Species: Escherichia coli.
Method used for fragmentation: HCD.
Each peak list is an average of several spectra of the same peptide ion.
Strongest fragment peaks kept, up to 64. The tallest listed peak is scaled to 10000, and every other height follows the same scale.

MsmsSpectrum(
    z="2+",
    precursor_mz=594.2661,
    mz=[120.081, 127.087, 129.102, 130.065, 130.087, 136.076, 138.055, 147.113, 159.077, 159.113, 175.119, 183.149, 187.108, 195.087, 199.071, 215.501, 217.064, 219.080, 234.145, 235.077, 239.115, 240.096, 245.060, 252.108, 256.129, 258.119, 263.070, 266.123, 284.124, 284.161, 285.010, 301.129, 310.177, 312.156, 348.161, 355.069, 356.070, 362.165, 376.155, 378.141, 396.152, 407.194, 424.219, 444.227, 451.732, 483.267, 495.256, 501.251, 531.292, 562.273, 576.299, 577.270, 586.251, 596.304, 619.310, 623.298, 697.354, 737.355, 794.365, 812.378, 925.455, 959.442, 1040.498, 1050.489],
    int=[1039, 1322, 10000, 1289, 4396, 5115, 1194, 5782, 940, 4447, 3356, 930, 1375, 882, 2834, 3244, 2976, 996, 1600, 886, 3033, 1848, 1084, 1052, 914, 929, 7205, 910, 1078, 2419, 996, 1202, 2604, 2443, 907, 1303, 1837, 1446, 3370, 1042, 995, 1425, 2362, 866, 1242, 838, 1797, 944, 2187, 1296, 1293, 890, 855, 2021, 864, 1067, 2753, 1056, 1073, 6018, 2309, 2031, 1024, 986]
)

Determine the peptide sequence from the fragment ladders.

Taking the precursor at m/z 594.2661 with its charge of 2+, we get a neutral mass of 1186.518 Da.

y series | from C-terminus | start H2O + H+ (19.018):
y1 147.113: +128.095 = K
y2 310.177: +163.064 = Y
y3 424.219: +114.042 = N
y4 495.256: +71.037 = A
y5 596.304: +101.048 = T
y6 697.354: +101.050 = T
y7 812.378: +115.024 = D
y8 925.455: +113.077 = L/I
y9 1040.498: +115.043 = D
Delta (MH+ - last y): 147.03 = M(+15.99)

b series, read from the N-terminus, beginning at a proton (1.007):
b2 263.070: +262.063 = perhaps D + M(+15.99), or M + M (order unknown)
b3 376.155: +113.085 = L/I

For the matched peptide, M(ox)DIDTTANYK, the calculated mass is 1186.518 Da. Telling L from I takes more than these masses.

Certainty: near certain
Peak identities:
y1-H2O	129.102
y1-NH3	130.087
Imm-Y	136.076
y1	147.113
b2-CH4SO	199.071
a2	235.077
b2-H2O	245.060
b2	263.070
y2	310.177
b3-CH4SO	312.156
a3	348.161
b3	376.155
y3-NH3	407.194
y3	424.219
y4	495.256
parent-CH4SO++	562.273
y5	596.304
y6	697.354
y7-H2O	794.365
y7	812.378
y8	925.455
y9	1040.498